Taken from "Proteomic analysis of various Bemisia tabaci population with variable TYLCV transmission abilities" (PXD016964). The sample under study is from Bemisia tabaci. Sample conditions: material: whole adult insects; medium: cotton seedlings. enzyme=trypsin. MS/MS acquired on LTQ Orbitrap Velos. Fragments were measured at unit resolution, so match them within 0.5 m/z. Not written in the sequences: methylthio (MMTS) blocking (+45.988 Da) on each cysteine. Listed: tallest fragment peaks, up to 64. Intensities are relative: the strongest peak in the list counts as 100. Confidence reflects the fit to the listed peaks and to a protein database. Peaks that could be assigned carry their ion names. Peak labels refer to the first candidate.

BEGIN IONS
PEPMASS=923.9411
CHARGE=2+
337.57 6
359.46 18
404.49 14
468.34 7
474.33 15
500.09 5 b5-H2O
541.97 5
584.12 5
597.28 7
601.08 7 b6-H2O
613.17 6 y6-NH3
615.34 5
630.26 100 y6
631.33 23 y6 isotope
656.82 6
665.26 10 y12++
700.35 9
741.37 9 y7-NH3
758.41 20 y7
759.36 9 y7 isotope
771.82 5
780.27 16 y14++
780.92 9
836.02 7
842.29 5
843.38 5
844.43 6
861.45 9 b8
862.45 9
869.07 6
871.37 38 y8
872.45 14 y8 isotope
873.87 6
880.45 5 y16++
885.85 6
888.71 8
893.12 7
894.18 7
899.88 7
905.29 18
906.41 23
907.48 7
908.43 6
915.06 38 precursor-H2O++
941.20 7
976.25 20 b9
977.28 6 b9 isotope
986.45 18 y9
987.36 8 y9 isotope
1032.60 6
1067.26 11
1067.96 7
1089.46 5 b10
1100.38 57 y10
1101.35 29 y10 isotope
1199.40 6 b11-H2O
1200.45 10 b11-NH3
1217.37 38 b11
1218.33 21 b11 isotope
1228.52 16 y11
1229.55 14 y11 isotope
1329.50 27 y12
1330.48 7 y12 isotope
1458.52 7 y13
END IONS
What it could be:
1. SAETETKNDLQPEASAR, 99%
Mods: none; Chemical formula: C74H123N23O32; Calculated monoisotopic mass: 1845.8704 Da; Cleavages seen: 10 of 16; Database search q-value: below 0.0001; From protein: Uncharacterized protein (BEMITA_LOCUS3394, A0A9P0A113); Location: 32-48; Taxon: Bemisia tabaci; Order not fixed by the main ion series: A2-E3, P12-R17